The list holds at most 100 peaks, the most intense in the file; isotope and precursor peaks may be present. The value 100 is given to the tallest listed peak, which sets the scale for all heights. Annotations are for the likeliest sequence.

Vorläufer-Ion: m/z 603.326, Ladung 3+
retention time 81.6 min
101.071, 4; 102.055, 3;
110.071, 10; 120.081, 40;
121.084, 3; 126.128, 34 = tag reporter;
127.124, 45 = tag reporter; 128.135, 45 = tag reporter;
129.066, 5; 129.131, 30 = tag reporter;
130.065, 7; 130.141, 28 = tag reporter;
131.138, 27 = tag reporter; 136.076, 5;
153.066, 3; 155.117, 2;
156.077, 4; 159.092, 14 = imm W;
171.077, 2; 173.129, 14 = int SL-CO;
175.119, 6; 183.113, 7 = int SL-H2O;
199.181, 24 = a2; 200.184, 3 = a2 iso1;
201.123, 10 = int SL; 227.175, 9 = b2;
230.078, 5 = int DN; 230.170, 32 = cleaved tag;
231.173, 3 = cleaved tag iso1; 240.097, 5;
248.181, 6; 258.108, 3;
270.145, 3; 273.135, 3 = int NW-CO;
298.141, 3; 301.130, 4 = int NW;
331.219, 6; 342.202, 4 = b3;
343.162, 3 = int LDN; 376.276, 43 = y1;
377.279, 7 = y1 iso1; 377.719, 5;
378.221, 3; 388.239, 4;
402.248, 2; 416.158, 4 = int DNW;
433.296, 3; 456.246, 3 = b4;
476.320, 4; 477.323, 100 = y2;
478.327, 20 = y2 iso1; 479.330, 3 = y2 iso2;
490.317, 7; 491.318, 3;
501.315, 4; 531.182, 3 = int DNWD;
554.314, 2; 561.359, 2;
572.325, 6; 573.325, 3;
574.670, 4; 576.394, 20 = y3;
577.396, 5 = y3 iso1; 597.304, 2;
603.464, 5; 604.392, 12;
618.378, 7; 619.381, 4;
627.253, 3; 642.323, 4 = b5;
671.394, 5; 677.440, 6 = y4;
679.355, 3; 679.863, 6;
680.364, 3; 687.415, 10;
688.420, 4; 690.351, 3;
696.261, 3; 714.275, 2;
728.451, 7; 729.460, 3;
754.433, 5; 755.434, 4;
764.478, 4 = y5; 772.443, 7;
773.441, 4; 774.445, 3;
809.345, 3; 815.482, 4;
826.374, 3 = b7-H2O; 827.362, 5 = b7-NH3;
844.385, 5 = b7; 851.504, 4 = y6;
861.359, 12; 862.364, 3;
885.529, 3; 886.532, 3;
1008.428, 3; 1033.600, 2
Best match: LLDNWDSLSSTVTK[TMT6plex]
How sure: 99%
Modified residues: a TMT 6/10/11-plex tag on K14
Share of listed intensity explained: 65%
Backbone bonds with an ion: 11 of 13
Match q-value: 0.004
Protein match: Apolipoprotein A-I (APOA1, P02648)
Residues: 69-82
Observed mass: 1806.956 Da
Order taken from the database: D6-S7

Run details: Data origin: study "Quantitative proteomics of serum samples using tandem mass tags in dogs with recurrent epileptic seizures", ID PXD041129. The material is from Canis lupus. Conditions of this sample: material: serum. The digestion used trypsin. Mass spectrometer: Q Exactive.